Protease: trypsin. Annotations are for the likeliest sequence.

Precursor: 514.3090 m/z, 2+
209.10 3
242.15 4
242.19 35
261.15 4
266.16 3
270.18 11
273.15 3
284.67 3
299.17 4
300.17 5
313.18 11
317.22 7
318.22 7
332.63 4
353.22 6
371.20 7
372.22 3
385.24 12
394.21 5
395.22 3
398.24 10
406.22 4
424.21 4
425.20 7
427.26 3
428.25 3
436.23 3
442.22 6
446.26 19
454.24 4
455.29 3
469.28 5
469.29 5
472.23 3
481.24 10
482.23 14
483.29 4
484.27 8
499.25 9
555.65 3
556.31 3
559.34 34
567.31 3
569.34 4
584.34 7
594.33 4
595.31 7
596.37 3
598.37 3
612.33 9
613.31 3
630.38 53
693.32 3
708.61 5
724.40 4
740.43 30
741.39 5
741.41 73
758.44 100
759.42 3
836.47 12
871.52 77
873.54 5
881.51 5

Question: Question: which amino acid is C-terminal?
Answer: Lysine, symbol K.

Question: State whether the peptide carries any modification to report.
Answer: Yes, it bears carbamidomethylation on the N-terminus.

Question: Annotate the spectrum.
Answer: {"242.15": "LQ internal", "242.19": "a2", "270.18": "b2", "313.18": "LQA internal", "317.22": "y3", "398.24": "b3", "427.26": "y8-18^2", "428.25": "y4-18", "442.22": "QALE internal", "446.26": "y4", "469.28": "b4", "559.34": "y5", "630.38": "y6", "740.43": "y7-18", "741.41": "y7-17", "758.44": "y7", "871.52": "y8", "881.51": "b8"}

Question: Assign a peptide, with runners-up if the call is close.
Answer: [Carbamidomethyl]-VLQALEGLK 85%

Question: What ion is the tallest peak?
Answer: The ion y7 accounts for m/z 758.44: the last 7 residues (QALEGLK), charge 1+.

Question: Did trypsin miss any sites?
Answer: No, none.

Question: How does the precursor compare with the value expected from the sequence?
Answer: We calculate m/z 514.3109, so the error is -3.8 ppm.